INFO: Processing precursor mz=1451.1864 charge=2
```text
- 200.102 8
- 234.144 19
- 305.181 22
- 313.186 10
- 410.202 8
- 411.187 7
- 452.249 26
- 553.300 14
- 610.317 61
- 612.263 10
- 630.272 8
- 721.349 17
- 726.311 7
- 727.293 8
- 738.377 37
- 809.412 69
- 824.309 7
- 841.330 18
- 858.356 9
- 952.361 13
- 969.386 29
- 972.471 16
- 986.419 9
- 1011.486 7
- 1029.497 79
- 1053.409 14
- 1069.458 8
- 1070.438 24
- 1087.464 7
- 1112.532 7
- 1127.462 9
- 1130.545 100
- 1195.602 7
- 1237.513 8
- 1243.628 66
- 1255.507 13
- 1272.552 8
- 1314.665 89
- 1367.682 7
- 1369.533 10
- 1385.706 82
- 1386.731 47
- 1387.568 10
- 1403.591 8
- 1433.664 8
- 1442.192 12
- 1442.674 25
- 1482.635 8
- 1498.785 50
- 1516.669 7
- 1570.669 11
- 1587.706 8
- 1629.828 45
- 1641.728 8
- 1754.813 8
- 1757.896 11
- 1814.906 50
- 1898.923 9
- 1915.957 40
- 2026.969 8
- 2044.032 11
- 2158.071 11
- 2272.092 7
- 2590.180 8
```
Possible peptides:
  QAIDSDNNQTGQMLAALTGYAQGTFASK | 99%
Modified residues: none
Elemental formula: C122H193N35O45S
Theoretical neutral mass: 2900.3611 Da
Error: -1.0 ppm
Intensity explained: 89%
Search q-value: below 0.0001
From protein: Electron transfer flavoprotein subunit beta (etfB, Q9HZP6)
Protein's organism: Pseudomonas aeruginosa
Neutral mass: 2900.358 Da
Residues the ladder does not order: Q1-A2, D4-D6, S27-K28
Matched peaks:
  234.144 y2
  305.181 y3
  452.249 y4
  553.300 y5
  610.317 y6
  738.377 y7
  809.412 y8
  972.471 y9
  1029.497 y10
  1130.545 y11
  1243.628 y12
  1314.665 y13
  1385.706 y14
  1498.785 y15
  1629.828 y16
  1757.896 y17
  1814.906 y18
  1915.957 y19
  2158.071 y21
  2272.092 y22
  200.102 b2
  313.186 b3
  630.272 b6
  858.356 b8
  986.419 b9
  1087.464 b10
  1272.552 b12
  1403.591 b13
  1516.669 b14
  1587.706 b15
  721.349 y7-NH3
  1011.486 y10-H2O
  1112.532 y11-H2O
  1367.682 y14-H2O
  1898.923 y19-NH3
  2026.969 y20-NH3
  410.202 b4-H2O
  411.187 b4-NH3
  612.263 b6-H2O
  726.311 b7-H2O
  727.293 b7-NH3
  841.330 b8-NH3
  969.386 b9-NH3
  1069.458 b10-H2O
  1070.438 b10-NH3
  1127.462 b11-NH3
  1255.507 b12-NH3
  1570.669 b15-NH3
  1641.728 b16-NH3
  1754.813 b17-NH3
  1442.192 parent-H2O²⁺
  1442.674 parent-NH3²⁺

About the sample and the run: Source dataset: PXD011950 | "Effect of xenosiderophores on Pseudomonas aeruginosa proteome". The biological source of the sample is Pseudomonas aeruginosa PAO1. The sample: strain: PAO1; material: cell lysate; medium: iron-starvation medium. enzyme=trypsin. The measurements were made on Q Exactive.